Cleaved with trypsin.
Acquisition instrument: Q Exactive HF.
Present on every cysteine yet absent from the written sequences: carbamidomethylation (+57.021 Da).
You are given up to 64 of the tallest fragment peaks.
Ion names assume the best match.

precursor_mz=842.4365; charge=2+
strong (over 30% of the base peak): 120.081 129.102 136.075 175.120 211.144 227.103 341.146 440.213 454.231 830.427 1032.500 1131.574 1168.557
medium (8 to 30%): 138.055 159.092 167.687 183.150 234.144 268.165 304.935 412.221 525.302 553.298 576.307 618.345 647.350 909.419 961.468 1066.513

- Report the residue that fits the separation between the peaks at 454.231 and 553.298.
  A residue mass of 99.068, that of valine (V), matches the observed gap of 99.067.

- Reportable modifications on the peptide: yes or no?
  The answer is no.

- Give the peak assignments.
  - 234.144: y2 +SK
- 618.345: y6
- 830.427: y8 +PD
- 961.468: y9 +M
- 1032.500: y10 +A
- 1131.574: y11 +V
- 211.144: b2 +LP
- 454.231: b4 +EN
- 553.298: b5 +V
- 1066.513: b10
- 129.102: y1-H2O
- 183.150: a2
- 525.302: a5
- 341.146: int PEN
- 440.213: int PENV

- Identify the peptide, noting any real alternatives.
  1. LPENVVAMPDLAEASK - near certain

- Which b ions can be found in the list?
  b2, b4, b5 and b10.

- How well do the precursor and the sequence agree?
  Calc. m/z 842.4347, error +2.1 ppm.